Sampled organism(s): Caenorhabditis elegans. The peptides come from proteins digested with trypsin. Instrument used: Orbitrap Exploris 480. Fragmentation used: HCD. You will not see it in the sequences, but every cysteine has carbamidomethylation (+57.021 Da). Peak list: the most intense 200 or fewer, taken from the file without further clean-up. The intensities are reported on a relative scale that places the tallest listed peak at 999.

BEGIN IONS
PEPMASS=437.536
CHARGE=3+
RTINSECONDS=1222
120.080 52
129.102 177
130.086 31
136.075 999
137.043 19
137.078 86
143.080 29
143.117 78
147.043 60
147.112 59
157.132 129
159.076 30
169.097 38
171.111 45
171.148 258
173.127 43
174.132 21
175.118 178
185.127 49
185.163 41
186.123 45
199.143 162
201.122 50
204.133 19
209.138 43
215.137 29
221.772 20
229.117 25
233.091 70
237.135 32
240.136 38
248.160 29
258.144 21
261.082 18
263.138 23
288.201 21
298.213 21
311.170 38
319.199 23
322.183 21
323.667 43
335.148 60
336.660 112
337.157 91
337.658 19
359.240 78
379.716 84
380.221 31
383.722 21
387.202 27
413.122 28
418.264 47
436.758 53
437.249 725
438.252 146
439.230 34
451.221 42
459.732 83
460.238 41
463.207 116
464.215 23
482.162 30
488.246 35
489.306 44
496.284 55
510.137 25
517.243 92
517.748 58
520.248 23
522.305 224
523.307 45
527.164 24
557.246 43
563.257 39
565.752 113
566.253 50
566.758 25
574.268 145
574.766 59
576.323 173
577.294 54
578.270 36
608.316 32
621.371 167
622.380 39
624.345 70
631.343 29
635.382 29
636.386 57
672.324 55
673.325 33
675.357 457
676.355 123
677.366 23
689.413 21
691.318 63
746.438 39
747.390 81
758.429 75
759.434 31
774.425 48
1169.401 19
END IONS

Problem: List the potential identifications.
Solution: YNDCHVYAIR (99%)

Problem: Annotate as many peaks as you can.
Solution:
- 175.118: y1+
- 288.201: y2+
- 359.240: y3+
- 522.305: y4+
- 621.371: y5+
- 758.429: y6+
- 379.716: y6++
- 459.732: y7++
- 517.243: y8++
- 574.268: y9++
- 451.221: y7-NH3++
- 565.752: y9-NH3++
- 261.082: b2-NH3+
- 413.122: int(DCH)
- 527.164: int(NDCH)
- 136.075: imm Y
- 137.078: imm Y iso1
- 380.221: y6++ iso1
- 460.238: y7++ iso1
- 517.748: y8++ iso1
- 523.307: y4+ iso1
- 566.253: y9-NH3++ iso1
- 566.758: y9-NH3++ iso2
- 574.766: y9++ iso1
- 759.434: y6+ iso1

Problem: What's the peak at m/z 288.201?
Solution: m/z 288.201 corresponds to y2+, i.e. the last 2 residues (IR), charge 1+.